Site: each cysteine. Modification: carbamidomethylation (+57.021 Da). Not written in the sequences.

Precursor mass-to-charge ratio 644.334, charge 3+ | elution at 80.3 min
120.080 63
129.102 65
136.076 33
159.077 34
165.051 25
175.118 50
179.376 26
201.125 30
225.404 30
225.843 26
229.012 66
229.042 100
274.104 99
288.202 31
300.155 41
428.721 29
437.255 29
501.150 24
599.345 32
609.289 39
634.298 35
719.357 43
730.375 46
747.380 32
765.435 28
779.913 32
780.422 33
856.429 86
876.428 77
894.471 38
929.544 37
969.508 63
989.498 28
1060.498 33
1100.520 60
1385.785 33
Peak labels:
175.118: y1
719.357: y7
856.429: y8
428.721: y8++
969.508: y9
730.375: y13++
779.913: y14++
159.077: b2
274.104: b3
120.080: Imm-F
780.422: y14++ M+1
Best candidate: TGDVVETFILHSSSPSVR
Probability: 90%
Molecular formula: C84H135N23O29
Theoretical neutral mass: 1929.9796 Da
Share of listed intensity explained: 37%
Bond coverage: 8 of 17
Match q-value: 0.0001
Measured neutral mass: 1929.980 Da
Order taken from the database: T1-G2, E6-I9, S12-V17
Further peaks fit a co-eluting peptide: LDALEIACEVR/2 at m/z 644.83, with b3 300.155, y5 634.298, y6 747.380, y7 876.428

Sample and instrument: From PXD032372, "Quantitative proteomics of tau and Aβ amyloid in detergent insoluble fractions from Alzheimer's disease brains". The biological source of the sample is Homo sapiens. Experimental condition: material: frontal cortex; clinical group: Alzheimer's disease. Enzyme used for proteolysis: trypsin. Acquired on Orbitrap Eclipse with HCD.